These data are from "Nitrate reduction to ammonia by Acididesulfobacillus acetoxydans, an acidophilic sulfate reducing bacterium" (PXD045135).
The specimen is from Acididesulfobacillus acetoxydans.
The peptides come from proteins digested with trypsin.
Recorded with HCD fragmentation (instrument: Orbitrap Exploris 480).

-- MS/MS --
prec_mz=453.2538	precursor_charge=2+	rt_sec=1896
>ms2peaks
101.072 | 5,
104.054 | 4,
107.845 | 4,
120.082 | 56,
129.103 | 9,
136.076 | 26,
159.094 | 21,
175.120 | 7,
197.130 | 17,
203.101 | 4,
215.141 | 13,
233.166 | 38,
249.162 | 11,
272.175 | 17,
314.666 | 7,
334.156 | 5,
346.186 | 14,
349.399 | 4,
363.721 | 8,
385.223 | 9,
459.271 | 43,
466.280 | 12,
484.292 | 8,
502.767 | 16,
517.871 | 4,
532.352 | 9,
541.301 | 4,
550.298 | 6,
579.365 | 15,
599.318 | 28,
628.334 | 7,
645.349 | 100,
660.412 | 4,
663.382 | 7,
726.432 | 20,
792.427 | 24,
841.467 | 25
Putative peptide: LFWLNGR - very high
Mods: none | Chemical formula: C44H64N12O9 | Theoretical neutral mass: 904.4919 Da | Precursor error: +1.2 ppm | Matched intensity: 52% | Backbone bonds with an ion: 5 of 6 | Protein match: Glutamate--tRNA ligase (gltX, A0A8S0XXG8) | Taxon: Acididesulfobacillus acetoxydans | Order taken from the database: N5-G6
Peak annotations: 175.120: y1, 346.186: y3, 459.271: y4, 645.349: y5, 792.427: y6, 314.666: y5-NH3²⁺, 233.166: a2, 334.156: int. FW, 120.082: imm(F), 159.094: imm(W)
Further peaks fit a co-eluting peptide: EILYDFLYRK/3 at m/z 453.92, with 466.280: y3, 579.365: y4, 726.432: y5, 841.467: y6